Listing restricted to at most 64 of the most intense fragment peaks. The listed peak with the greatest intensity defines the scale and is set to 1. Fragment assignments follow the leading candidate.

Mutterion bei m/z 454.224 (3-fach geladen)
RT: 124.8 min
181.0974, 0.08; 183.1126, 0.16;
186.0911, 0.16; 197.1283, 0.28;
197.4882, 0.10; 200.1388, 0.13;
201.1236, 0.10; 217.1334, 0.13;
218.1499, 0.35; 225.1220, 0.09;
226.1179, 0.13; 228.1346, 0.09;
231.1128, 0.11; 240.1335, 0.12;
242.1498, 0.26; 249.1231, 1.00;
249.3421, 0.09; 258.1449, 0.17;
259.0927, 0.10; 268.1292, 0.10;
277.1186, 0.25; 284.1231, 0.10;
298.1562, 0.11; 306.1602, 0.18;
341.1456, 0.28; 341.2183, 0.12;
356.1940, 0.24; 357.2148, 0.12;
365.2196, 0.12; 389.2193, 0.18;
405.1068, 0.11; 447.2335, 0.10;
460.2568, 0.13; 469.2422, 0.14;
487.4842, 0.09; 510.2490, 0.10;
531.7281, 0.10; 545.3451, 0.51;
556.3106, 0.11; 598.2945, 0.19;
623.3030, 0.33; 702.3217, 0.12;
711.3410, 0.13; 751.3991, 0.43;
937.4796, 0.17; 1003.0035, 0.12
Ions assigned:
  218.1499 y2 +AK
  365.2196 y3 +F
  183.1126 y3²⁺
  623.3030 y5 +EE
  751.3991 y6 +K
  937.4796 y7 +W
  469.2422 y7²⁺
  277.1186 b2 +FE
  200.1388 y2-H2O
  201.1236 y2-NH3
  598.2945 y9-H2O²⁺
  249.1231 a2
Peptide: FEFWKEEFAK
How sure: almost certain
PTMs: none; Elemental formula: C68H89N13O17; Monoisotopic mass: 1359.6499 Da; Explained intensity: 40%; Backbone bonds with an ion: 6 of 9; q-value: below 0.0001; From protein: Hydrogenase, iron-sulfur binding protein, putative (CT1248, Q8KD09); Taxon: Chlorobaculum tepidum; Precursor neutral mass: 1359.650 Da; Residues the ladder does not order: F1-E2, A9-K10

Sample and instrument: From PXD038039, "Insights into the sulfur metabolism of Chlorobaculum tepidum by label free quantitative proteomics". Sample species: Chlorobaculum tepidum TLS. Conditions of this sample: material: whole cell lysate; time: 40 hours post incubation. Protein digestion was performed with trypsin. Fragmentation was done with HCD.